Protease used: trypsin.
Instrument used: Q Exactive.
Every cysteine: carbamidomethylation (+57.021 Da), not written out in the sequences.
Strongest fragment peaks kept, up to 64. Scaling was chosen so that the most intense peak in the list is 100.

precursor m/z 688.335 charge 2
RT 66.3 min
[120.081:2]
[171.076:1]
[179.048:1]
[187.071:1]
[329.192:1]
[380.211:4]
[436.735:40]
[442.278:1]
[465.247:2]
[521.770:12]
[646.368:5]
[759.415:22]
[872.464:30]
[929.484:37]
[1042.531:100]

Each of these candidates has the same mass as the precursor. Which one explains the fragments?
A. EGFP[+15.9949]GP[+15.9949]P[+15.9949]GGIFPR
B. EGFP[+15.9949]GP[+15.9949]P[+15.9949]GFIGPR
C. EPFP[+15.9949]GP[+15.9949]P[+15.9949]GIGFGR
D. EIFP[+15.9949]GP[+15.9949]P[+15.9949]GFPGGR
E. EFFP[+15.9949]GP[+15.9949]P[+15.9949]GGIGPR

Final answer: B, EGFP[+15.9949]GP[+15.9949]P[+15.9949]GFIGPR. Matching b and y ions: 10 for A, 12 for B, 0 for C, 0 for D and 2 for E.

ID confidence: 0.90
Fragment annotation: immonium F 120.081, int(P[+15.9949]G) 171.076, b2 187.071, y3 329.192, y7^2 380.211, y8^2 436.735, y4 442.278, y9^2 465.247, y10^2 521.770, y6 646.368, y7 759.415, y8 872.464, y9 929.484, y10 1042.531